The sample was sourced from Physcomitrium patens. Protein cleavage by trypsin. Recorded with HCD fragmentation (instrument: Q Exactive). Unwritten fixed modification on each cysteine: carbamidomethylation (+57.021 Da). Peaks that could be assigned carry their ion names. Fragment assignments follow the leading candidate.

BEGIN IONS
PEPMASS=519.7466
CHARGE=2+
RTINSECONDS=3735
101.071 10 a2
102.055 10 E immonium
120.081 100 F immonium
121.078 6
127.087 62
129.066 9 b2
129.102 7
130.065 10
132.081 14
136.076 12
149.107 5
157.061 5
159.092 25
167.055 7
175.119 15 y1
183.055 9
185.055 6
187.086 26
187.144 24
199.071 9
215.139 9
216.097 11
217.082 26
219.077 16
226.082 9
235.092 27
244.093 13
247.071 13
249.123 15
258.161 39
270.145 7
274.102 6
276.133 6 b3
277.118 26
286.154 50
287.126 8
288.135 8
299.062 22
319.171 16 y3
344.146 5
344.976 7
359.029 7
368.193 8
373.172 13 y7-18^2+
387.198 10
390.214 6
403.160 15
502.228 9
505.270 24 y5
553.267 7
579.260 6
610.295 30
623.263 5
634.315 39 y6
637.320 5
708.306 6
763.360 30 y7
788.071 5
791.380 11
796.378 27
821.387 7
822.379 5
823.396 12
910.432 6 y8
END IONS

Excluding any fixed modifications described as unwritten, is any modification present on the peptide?
None to report.

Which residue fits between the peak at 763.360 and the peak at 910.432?
Gap: 147.072 | Match: phenylalanine (F) | Residue mass: 147.068

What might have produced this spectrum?
GAFEESVGSR
Posterior probability: 99%

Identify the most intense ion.
Peak at m/z 120.081, assigned F immonium: the immonium ion of phenylalanine.

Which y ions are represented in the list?
y1, y3, y5, y6, y7 and y8.

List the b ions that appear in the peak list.
b2 and b3.